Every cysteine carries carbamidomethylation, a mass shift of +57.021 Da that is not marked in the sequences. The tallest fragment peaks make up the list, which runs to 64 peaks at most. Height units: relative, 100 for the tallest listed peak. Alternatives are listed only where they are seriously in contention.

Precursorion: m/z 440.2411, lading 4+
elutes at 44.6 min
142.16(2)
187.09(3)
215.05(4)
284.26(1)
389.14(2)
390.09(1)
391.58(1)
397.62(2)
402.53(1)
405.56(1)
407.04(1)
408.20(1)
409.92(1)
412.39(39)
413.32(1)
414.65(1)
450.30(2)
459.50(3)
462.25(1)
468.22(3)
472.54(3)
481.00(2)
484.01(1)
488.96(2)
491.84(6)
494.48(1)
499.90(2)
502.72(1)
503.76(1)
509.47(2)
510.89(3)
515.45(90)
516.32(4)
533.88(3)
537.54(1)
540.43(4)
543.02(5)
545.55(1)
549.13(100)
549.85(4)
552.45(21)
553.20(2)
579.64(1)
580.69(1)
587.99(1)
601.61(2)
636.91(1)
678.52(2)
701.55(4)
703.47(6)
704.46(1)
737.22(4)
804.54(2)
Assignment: ITAAEALKHPWIS(fo)HR
Assignment confidence: 0.85
PTMs: formylation on S13
Elemental formula: C80H124N24O21
Calculated monoisotopic mass: 1756.9373 Da
Error: -1.1 ppm
Backbone bonds with an ion: 6 of 14
Residues the ladder does not order: E5-H9, P10-W11, I12-R15
Ions assigned: y4 = 540.43; y6^2 = 412.39; y11^2 = 701.55; y12^2 = 737.22; y12^3 = 491.84; y13^3 = 515.45; y14^3 = 549.13; b2 = 215.05; a2 = 187.09

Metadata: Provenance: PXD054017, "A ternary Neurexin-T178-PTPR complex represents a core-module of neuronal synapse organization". The study's record names Mus musculus and Rattus norvegicus. Protease used: trypsin. Tandem mass spectra were obtained by CID. Expect fragment mass errors of up to 0.5 m/z.